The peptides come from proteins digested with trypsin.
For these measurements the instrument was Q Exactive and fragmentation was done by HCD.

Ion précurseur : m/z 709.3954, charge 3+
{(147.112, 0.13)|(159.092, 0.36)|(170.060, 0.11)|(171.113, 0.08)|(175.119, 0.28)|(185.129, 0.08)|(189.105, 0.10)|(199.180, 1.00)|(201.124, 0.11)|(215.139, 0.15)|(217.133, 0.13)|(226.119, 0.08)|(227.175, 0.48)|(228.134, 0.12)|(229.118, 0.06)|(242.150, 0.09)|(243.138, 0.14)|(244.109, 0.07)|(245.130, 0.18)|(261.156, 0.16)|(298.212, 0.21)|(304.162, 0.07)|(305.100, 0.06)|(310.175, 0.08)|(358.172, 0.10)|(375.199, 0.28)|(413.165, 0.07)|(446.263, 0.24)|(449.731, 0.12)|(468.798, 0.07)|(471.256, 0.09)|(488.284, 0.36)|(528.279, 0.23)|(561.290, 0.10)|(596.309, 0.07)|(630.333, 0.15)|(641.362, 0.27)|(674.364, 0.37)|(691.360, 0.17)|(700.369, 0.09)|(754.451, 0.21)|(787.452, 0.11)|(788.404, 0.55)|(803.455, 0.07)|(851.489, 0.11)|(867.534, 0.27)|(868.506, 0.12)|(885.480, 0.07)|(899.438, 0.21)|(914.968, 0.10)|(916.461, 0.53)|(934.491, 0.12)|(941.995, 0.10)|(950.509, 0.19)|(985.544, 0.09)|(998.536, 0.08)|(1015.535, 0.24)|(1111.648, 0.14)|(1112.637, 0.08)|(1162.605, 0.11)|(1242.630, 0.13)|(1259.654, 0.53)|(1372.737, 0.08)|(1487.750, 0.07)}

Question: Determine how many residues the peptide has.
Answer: Length: 18 residues.

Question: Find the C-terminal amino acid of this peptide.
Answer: R, arginine.

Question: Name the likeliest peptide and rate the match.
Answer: LIAVNKDIPFVQNWIAER (prob. 99%)

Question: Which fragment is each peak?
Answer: 175.119 (y1); 304.162 (y2); 375.199 (y3); 488.284 (y4); 674.364 (y5); 788.404 (y6); 916.461 (y7); 1015.535 (y8); 1162.605 (y9); 1259.654 (y10); 630.333 (y10^2); 1372.737 (y11); 950.509 (y16^2); 227.175 (b2); 298.212 (b3); 754.451 (b7); 867.534 (b8); 1111.648 (b10); 358.172 (y3-NH3); 471.256 (y4-NH3); 899.438 (y7-NH3); 449.731 (y7-H2O^2); 1242.630 (y10-NH3); 941.995 (y16-NH3^2); 998.536 (y17-NH3^2); 199.180 (a2); 171.113 (int AV); 185.129 (int IA); 201.124 (int DI-CO); 217.133 (int PF-CO); 228.134 (int VQ); 229.118 (int DI); 245.130 (int PF); 159.092 (imm W)

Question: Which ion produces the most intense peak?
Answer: The signal at m/z 199.180 corresponds to a2, namely the first 2 residues (LI), charge 1+, minus CO.

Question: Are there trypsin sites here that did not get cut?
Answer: After K6; 1 in total.

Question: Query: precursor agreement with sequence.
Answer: We calculate m/z 709.3967, so the error is -1.9 ppm.

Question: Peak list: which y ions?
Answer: y1, y2, y3, y4, y5, y6, y7, y8, y9, y10, y11 and y16.